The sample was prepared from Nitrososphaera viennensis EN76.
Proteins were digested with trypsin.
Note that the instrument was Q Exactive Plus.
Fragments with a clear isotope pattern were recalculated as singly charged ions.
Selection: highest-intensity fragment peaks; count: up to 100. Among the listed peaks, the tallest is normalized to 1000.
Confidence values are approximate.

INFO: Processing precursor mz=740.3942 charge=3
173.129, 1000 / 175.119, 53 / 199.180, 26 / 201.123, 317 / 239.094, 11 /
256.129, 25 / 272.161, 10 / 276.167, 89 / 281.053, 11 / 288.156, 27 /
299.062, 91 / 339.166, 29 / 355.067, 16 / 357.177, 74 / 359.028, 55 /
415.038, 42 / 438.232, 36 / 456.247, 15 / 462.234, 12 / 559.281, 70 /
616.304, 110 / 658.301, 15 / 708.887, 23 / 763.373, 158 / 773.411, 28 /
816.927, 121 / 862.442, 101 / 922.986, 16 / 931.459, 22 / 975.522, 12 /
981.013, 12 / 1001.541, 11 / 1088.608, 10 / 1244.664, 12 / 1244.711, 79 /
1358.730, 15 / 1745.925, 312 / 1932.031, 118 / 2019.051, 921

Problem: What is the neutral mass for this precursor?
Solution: 2218.161 Da [(m/z − 1.00728) × 3].

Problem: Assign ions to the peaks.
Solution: 175.119 -> y1 +R; 276.167 -> y2 +T; 462.234 -> y4 +GE; 559.281 -> y5 +P; 616.304 -> y6 +G; 763.373 -> y7 +F; 862.442 -> y8 +V; 975.522 -> y9 +I; 1088.608 -> y10 +I; 1244.711 -> y11 +R; 708.887 -> y13++ +GD; 773.411 -> y14++ +E; 816.927 -> y15++ +S; 1745.925 -> y16 +L; 922.986 -> y17++ +V; 1932.031 -> y18 +S; 2019.051 -> y19 +S; 201.123 -> b2 +TV; 288.156 -> b3 +S; 1244.664 -> b12; 357.177 -> b4-H2O; 456.247 -> b5-H2O; 173.129 -> a2

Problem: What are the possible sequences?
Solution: TVSSVLSEGDRIIVFGPGETR (very strong)

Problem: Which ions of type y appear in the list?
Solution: y1, y2, y4, y5, y6, y7, y8, y9, y10, y11, y13, y14, y15, y16, y17, y18 and y19.

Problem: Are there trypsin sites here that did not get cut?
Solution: After R11; 1 in total.

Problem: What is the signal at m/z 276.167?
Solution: mz=276.167; ion=y2; description=the last 2 residues (TR), charge 1+

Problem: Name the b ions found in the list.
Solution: b2, b3 and b12.